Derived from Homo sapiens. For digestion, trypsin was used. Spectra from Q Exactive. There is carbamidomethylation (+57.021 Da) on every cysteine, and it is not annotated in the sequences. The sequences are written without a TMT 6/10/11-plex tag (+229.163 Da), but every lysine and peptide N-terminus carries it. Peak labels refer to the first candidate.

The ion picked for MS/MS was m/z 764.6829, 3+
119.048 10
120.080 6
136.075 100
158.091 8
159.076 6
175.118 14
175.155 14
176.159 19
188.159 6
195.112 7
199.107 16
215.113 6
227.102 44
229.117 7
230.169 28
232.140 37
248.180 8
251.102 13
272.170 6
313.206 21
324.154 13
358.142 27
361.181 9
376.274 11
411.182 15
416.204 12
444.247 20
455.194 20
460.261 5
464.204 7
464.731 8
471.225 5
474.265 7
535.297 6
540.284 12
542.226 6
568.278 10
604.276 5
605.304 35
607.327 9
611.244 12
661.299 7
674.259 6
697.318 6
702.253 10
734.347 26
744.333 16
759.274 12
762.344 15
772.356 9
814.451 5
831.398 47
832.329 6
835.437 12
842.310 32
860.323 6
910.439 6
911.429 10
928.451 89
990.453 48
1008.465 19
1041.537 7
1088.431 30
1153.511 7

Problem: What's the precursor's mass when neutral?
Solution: The neutral mass is 2291.027 Da, from (m/z − 1.00728) × 3.

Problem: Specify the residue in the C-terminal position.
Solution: Arginine, written R.

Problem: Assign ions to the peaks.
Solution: 136.075 (imm(Y)), 158.091 (y1-NH3), 159.076 (internal-GT), 175.118 (y1), 195.112 (internal-PP), 199.107 (internal-PE-CO), 215.113 (y2-NH3), 227.102 (internal-PE), 229.117 (internal-LD), 230.169 (cleaved tag), 232.140 (y2), 324.154 (internal-PPE), 358.142 (internal-PEM), 361.181 (y3), 411.182 (b1), 416.204 (y7²⁺), 444.247 (b2-H3PO4), 455.194 (internal-PPEM), 464.731 (y8²⁺), 471.225 (internal-PEMI), 474.265 (y4), 542.226 (b2), 568.278 (internal-PPEMI), 604.276 (b3-H3PO4), 605.304 (y5), 661.299 (b4-H3PO4), 674.259 (a3), 697.318 (internal-PPEMIE), 702.253 (b3), 734.347 (y6), 759.274 (b4), 762.344 (b5-H3PO4), 831.398 (y7), 832.329 (a5), 842.310 (b5-H2O), 860.323 (b5), 910.439 (y8-H2O), 911.429 (y8-NH3), 928.451 (y8), 990.453 (b7-H3PO4), 1041.537 (y9), 1088.431 (b7), 1153.511 (b8-H3PO4)

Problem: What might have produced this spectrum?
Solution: T(ph)MCGTLDYLPPEMIEGR, confident, 99%

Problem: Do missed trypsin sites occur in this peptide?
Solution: There are none.

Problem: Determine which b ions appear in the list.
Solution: b1, b2, b3, b4, b5 and b7.

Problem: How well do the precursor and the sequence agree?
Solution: theoretical_mz=764.6819; error=+1.2 ppm.